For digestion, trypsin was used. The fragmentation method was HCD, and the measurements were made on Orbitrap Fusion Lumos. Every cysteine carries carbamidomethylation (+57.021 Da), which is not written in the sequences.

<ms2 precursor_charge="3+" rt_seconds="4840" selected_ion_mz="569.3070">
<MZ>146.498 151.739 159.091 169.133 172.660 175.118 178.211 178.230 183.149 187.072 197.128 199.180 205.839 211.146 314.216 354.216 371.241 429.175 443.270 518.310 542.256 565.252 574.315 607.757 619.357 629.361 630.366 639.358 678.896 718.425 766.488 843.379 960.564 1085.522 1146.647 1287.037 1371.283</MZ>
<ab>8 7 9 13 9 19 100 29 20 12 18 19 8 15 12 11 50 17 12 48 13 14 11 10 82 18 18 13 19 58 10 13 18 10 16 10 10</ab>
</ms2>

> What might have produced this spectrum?
EGYPLWK[GG]VTFPVR (99%)

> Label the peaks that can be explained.
159.091 [immonium W] | 169.133 [int PV-CO] | 175.118 [y1] | 183.149 [int PL-CO] | 187.072 [b2] | 197.128 [int PV] | 211.146 [int PL] | 354.216 [y3-NH3] | 371.241 [y3] | 429.175 [b4-H2O] | 518.310 [y4] | 619.357 [y5] | 630.366 [y9^2] | 639.358 [int PLWK[GG]] | 678.896 [y10^2] | 718.425 [y6] | 960.564 [y7] | 1146.647 [y8]

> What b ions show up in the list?
b2.

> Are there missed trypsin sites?
No site was missed.